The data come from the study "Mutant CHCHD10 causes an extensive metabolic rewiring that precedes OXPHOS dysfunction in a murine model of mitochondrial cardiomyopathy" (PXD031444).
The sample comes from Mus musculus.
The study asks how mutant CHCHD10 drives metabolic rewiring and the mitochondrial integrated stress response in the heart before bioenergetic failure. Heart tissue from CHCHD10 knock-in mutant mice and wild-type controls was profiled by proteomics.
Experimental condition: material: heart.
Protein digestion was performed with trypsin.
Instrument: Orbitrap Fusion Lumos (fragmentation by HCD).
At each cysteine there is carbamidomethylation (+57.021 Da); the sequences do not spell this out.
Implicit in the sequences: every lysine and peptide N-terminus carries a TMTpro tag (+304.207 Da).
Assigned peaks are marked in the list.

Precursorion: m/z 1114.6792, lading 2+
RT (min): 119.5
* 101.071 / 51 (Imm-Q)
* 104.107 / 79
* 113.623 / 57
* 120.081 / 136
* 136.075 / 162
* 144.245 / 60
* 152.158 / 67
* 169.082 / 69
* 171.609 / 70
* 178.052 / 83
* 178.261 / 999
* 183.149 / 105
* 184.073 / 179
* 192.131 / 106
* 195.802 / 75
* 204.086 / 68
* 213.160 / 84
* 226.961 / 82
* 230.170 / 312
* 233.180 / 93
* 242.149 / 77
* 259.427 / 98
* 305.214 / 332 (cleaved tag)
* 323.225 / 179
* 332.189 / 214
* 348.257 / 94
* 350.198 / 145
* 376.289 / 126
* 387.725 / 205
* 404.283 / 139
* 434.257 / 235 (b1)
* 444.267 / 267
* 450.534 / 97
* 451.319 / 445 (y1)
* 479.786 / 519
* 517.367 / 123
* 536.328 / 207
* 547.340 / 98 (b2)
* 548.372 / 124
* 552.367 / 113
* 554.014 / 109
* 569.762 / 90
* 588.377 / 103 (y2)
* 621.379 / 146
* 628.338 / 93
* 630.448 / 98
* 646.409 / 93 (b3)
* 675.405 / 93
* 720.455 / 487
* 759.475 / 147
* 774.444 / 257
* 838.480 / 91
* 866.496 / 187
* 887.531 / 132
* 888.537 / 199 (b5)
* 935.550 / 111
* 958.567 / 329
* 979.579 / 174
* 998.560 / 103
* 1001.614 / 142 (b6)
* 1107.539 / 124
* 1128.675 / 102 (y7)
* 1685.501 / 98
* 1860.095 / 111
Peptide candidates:
  EIVLELVAQVLEHK | highly likely, 90%
Modifications: only the fixed ones
Calculated monoisotopic mass: 2227.3437 Da
Precursor mass error: +0.1 ppm
Taxon: Mus musculus